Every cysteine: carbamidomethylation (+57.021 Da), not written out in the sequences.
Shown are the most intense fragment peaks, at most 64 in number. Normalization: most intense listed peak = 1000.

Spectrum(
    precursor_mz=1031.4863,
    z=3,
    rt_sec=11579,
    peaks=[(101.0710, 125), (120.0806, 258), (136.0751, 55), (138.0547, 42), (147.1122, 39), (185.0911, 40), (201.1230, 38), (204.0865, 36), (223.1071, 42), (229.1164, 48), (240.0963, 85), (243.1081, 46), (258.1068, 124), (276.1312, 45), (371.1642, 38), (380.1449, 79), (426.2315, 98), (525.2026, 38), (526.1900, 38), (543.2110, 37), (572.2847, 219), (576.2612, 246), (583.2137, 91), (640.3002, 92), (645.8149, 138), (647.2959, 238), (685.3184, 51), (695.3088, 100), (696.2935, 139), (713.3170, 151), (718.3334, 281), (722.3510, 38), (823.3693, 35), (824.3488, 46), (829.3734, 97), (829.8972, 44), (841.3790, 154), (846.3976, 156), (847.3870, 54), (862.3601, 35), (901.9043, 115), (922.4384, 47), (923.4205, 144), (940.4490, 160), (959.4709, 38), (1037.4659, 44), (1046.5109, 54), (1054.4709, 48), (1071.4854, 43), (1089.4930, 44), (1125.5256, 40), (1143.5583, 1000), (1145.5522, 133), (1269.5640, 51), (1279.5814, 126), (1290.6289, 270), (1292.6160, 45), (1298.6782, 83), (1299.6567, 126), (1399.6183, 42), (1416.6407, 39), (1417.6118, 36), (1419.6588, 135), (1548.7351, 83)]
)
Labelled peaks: 1143.5583 = y11; 718.3334 = y7; 1290.6289 = y12; 120.0806 = imm(F); 576.2612 = y5; 647.2959 = y6; 572.2847 = y11^2; 940.4490 = b10; 846.3976 = y8; 841.3790 = b9; 713.3170 = b8; 923.4205 = b10-NH3; 696.2935 = b8-NH3; 645.8149 = y12^2; 1419.6588 = y13; 101.0710 = a1; 258.1068 = QE internal; 695.3088 = b8-H2O; 426.2315 = PSLQ internal; 829.3734 = y8-NH3; 583.2137 = b7-NH3; 240.0963 = QE-H2O internal; 1046.5109 = y10; 1269.5640 = b13; 685.3184 = a8; 1054.4709 = b11; 922.4384 = b10-H2O; 824.3488 = b9-NH3; 243.1081 = b3; 276.1312 = QF internal; 829.8972 = y15-NH3^2; 1037.4659 = b11-NH3; 1399.6183 = b14-NH3; 185.0911 = PS internal; 147.1122 = y1; 1416.6407 = b14; 526.1900 = b6-NH3; 371.1642 = b4; 201.1230 = SL internal; 525.2026 = b6-H2O; 959.4709 = y9; 543.2110 = b6; 823.3693 = b9-H2O
Candidate peptides:
#1 QGGQGDGIQVNSQFQQEFPSLQAAGDQEK as its M+1 isotope	good
Modified residues: none; Theoretical neutral mass: 3090.4279 Da; Intensity explained: 79%; Backbone bonds with an ion: 19 of 28; Protein match: Protein PRRC2C (PRRC2C, Q9Y520); Protein positions: 126-154; Organism: Homo sapiens; Order not shown by the fragments: Q1-G3, G5-D6, G7-I8, S12-Q13, G25-E28

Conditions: Sample: Homo sapiens. Conditions of this sample: fraction: 03. enzyme=trypsin. Peptide fragmentation: HCD.